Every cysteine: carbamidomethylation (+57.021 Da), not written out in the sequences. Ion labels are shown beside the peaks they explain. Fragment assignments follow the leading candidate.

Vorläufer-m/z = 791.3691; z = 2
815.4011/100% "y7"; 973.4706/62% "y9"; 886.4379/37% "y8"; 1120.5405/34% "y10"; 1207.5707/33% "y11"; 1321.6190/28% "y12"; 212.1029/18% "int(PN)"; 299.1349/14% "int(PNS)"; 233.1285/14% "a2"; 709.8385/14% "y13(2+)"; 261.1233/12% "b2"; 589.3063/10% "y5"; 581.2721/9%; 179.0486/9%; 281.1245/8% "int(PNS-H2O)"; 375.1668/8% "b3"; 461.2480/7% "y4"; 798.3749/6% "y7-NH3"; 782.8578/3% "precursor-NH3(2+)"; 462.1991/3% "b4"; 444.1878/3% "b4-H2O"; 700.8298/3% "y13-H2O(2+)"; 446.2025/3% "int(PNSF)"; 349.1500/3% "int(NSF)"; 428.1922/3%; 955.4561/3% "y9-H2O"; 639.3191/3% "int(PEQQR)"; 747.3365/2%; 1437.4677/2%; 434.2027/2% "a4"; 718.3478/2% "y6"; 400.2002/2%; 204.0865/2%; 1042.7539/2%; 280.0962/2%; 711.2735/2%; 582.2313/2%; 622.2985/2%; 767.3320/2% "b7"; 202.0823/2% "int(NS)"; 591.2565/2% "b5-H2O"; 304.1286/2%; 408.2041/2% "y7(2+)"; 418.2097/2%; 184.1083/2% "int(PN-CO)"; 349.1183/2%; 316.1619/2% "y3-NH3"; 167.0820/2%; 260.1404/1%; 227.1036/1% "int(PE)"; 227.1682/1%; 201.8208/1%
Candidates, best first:
- YPNSFSAPEQQRSA	99%
Molecular formula: C68H100N20O24 | Intensity explained: 89% | Bond coverage: 10 of 13 | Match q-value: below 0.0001 | Protein match: Catalase (Cat, P24270) | Residues: 405-418 | Precursor neutral mass: 1580.724 Da

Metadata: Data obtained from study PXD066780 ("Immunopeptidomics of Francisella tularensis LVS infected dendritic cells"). Digestion enzyme: none used. The mass spectrometer used for acquisition was Q Exactive.